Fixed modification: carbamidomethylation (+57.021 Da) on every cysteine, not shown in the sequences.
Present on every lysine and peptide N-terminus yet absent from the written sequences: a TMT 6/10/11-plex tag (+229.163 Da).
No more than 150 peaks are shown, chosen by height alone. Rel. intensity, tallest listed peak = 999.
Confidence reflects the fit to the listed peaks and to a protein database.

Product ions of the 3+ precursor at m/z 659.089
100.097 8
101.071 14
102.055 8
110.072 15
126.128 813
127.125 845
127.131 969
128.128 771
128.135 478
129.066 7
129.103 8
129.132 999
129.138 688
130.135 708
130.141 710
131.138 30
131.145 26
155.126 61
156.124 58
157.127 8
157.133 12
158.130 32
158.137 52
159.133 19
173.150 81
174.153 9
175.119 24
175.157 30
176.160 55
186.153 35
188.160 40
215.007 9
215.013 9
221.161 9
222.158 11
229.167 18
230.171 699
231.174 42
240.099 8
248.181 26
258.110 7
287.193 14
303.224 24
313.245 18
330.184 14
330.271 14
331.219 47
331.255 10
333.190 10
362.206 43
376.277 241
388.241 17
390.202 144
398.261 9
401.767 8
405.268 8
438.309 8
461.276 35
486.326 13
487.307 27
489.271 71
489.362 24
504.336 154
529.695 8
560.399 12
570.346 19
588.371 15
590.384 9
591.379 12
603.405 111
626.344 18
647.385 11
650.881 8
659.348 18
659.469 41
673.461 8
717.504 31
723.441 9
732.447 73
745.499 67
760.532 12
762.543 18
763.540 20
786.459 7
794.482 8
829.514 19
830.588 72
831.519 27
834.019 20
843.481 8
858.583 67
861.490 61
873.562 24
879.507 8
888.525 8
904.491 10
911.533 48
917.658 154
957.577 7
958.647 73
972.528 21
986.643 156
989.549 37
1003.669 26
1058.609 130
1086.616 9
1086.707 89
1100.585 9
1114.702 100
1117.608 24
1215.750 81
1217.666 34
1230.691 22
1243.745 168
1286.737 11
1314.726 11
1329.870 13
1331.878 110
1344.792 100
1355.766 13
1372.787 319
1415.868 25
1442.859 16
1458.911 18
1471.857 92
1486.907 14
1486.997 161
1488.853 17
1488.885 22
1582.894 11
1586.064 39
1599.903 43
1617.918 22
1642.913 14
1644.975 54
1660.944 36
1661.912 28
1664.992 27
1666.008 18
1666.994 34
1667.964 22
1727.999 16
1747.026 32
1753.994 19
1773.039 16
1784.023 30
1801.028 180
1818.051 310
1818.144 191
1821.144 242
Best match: CVPKDKAIK (very high, 99%)
Mods: only the fixed ones
Formula: C78[13C]16H163N17[15N]4O21S
Monoisotopic mass: 1974.2471 Da
Explained intensity: 65%
Backbone bonds with an ion: 6 of 8
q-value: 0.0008
Protein match: Small ribosomal subunit protein eS26 (RPS26, P62854)
Protein positions: 29-37
Organism: Homo sapiens
Assignments: 376.277: y1; 489.362: y2; 560.399: y3; 917.658: y4; 1486.997: y7; 1586.064: y8; 390.202: b1; 489.271: b2; 1058.609: b5; 1415.868: b6; 1486.907: b7; 362.206: a1; 461.276: a2; 1458.911: a7; 230.171: cleaved tag; 126.128: tag reporter; 127.125: tag reporter; 127.131: tag reporter; 128.128: tag reporter; 128.135: tag reporter; 129.132: tag reporter; 129.138: tag reporter; 130.135: tag reporter; 130.141: tag reporter; 131.138: tag reporter; 131.145: tag reporter; 231.174: cleaved tag 13C

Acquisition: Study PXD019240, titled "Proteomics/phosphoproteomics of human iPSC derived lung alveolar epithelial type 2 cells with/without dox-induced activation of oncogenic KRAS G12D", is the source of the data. The sample material stems from Homo sapiens. The sample: strain: iPSC line with NKX2-1 GFP and SFTPC tdTomato reporters; material: iPSC-derived alveolar epithelial type 2 cells; genotype: doxycycline-inducible KRAS G12D in AAVS1; extract: whole proteome; tmt mix: doxycycline vs vehicle. Proteolysis: trypsin. Instrument | Q Exactive HF-X. Fragment m/z values are singly charged equivalents where a charge could be assigned, and as recorded otherwise.